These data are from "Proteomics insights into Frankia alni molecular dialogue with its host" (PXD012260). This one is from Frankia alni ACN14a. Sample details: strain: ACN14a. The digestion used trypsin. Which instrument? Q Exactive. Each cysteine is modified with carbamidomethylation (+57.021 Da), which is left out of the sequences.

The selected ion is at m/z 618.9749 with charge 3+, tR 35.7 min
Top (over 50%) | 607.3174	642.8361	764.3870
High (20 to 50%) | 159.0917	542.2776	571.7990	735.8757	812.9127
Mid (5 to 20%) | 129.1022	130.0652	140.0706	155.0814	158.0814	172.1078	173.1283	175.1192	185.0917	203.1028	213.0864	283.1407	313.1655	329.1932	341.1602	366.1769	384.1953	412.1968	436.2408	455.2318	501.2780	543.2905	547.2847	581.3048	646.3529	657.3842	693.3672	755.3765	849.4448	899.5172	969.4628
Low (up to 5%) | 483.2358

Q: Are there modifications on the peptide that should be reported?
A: Negative.

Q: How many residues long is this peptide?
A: 18 residues in total.

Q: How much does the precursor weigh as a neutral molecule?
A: 1853.903 Da, i.e. (m/z − 1.00728) × 3.

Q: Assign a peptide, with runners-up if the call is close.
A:
1) ETPGWAAGVDVDRPSAAR (99%)

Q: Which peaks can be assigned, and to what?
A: {"642.8361": "y13^2", "764.3870": "y15^2", "607.3174": "y12^2", "812.9127": "y16^2", "735.8757": "y14^2", "159.0917": "imm(W)", "571.7990": "y11^2", "542.2776": "y16^3", "341.1602": "int. PGW", "436.2408": "y8^2", "175.1192": "y1", "329.1932": "y6^2", "155.0814": "int. PG", "412.1968": "int. PGWA", "185.0917": "int. PS", "501.2780": "y5", "203.1028": "a2", "657.3842": "y6", "213.0864": "b2-H2O", "543.2905": "y10^2", "755.3765": "y7-NH3", "483.2358": "int. PGWAA"}